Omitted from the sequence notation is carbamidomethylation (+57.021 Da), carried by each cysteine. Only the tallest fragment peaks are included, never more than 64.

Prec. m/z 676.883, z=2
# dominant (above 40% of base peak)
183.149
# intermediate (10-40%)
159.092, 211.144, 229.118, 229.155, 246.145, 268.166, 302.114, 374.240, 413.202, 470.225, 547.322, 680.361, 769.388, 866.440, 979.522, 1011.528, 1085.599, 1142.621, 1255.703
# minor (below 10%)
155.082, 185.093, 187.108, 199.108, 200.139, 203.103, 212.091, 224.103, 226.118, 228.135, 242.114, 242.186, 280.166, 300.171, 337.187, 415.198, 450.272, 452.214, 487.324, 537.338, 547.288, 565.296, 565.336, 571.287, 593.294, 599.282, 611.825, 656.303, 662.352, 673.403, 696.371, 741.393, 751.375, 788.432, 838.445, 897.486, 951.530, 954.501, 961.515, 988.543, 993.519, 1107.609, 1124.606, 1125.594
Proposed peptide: PLGPSLDWLKNL, high, 99%
Modifications: none; Chemical formula: C64H101N15O17; Calculated monoisotopic mass: 1351.7500 Da; Matched intensity: 74%; Bond coverage: 9 of 11; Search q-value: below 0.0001; Protein match: NADH dehydrogenase [ubiquinone] 1 alpha subcomplex subunit 3 (Ndufa3, Q9CQ91); Protein positions: 73-84; Observed mass: 1351.751 Da
Identified fragments:
mz,ion
246.15,y2
374.24,y3
487.32,y4
673.40,y5
788.43,y6
988.54,y8
1085.60,y9
1142.62,y10
1255.70,y11
211.14,b2
268.17,b3
565.34,b6
680.36,b7
866.44,b8
979.52,b9
1107.61,b10
228.14,y2-H2O
229.12,y2-NH3
1124.61,y10-H2O
1125.59,y10-NH3
547.32,b6-H2O
662.35,b7-H2O
961.52,b9-H2O
183.15,a2
537.34,a6
838.45,a8
951.53,a9
155.08,internal-GP
185.09,internal-PS
224.10,internal-GPS-H2O
242.11,internal-GPS
242.19,internal-LK
300.17,internal-WL
302.11,internal-DW
413.20,internal-PSLD
415.20,internal-LDW
599.28,internal-PSLDW
159.09,imm(W)

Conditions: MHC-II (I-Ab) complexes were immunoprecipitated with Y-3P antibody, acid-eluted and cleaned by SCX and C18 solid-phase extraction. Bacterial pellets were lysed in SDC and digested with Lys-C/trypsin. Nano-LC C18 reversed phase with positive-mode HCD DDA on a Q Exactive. Data were acquired on peptides that had not been treated with a protease. Source instrument: Q Exactive.